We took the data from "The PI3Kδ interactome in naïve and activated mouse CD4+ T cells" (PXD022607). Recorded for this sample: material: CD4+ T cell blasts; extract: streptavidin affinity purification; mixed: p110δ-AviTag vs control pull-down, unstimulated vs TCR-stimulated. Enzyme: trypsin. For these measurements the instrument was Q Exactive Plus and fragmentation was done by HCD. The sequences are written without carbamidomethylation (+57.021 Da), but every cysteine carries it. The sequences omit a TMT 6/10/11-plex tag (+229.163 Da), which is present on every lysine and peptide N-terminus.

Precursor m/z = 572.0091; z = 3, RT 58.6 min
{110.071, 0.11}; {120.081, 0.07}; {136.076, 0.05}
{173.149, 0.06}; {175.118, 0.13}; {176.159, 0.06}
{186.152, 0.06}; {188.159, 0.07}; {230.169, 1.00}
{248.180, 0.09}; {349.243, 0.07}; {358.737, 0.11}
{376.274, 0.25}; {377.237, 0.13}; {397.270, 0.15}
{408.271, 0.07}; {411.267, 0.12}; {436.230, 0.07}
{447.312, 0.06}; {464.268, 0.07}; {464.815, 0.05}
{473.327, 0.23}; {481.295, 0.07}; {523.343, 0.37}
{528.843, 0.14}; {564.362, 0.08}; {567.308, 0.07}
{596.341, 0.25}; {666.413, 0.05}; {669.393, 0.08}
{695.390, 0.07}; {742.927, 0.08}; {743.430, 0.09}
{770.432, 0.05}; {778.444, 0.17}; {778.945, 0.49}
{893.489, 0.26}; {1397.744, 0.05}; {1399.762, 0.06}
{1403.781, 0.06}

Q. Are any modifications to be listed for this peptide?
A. No, there is none to report.

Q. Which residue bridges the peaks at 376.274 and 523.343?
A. The spacing of 147.069 matches phenylalanine (F), whose residue mass is 147.068.

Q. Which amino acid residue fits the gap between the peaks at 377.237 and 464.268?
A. With a residue mass of 87.032, serine (S) matches the gap of 87.031.

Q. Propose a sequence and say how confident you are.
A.
  FSKPTGDFK - near certain, 99%

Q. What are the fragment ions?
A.
120.081 → immonium F
230.169 → whole tag
349.243 → a1
376.274 → y1
377.237 → b1
411.267 → b3++
464.268 → b2
523.343 → y2
596.341 → b7++
669.393 → y8++
695.390 → y4
893.489 → y6

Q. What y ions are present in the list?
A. y1, y2, y4, y6 and y8.